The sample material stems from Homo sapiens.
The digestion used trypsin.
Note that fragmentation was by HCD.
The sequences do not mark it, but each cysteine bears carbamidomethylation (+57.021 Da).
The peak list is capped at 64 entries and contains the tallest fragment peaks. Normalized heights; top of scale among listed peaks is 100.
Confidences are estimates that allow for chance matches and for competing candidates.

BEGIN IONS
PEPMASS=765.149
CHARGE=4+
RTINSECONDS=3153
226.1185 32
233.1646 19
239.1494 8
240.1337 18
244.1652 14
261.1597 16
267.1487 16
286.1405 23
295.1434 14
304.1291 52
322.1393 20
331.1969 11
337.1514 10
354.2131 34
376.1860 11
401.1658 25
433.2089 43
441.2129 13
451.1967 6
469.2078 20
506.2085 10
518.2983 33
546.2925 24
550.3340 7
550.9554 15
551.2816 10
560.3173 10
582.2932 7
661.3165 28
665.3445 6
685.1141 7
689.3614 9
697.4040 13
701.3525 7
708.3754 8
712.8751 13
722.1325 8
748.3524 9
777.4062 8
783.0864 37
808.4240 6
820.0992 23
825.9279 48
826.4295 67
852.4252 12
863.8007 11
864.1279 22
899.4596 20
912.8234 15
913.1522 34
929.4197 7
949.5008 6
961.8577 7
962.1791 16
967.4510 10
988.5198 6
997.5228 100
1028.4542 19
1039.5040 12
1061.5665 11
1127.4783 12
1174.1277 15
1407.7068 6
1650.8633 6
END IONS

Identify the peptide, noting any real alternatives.
1) SSFFIEPQKPVFPETRKPGPSGPSESPK, 0.99

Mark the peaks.
226.1185: int PQ
233.1646: int FI-CO
244.1652: y2
261.1597: int FI
267.1487: int FF-CO
295.1434: int FF
304.1291: b3-H2O
322.1393: b3
331.1969: y3
354.2131: int PQK
401.1658: int PSES
441.2129: a4
451.1967: b4-H2O
469.2078: b4
550.3340: int PQKPV
550.9554: y16^3
582.2932: b5
665.3445: y19^3
697.4040: int PQKPVF
701.3525: y7
712.8751: y14^2
777.4062: y15^2
783.0864: y22^3
808.4240: b14-H2O^2
825.9279: y16^2
826.4295: y16^2 M+1
863.8007: y24^3
864.1279: y24^3 M+1
899.4596: y17^2
912.8234: y25^3
913.1522: y25^3 M+1
961.8577: y26^3
988.5198: y19-H2O^2
997.5228: y19^2
1039.5040: y11
1061.5665: y20^2
1174.1277: y22^2
1407.7068: b12
1650.8633: y16

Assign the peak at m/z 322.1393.
m/z 322.1393: b3, the first 3 residues (SSF), charge 1+.

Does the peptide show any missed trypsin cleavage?
The sequence shows 1: after R16.

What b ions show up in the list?
b3, b4, b5 and b12.

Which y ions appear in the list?
y2, y3, y7, y11, y14, y15, y16, y17, y19, y20, y22, y24, y25 and y26.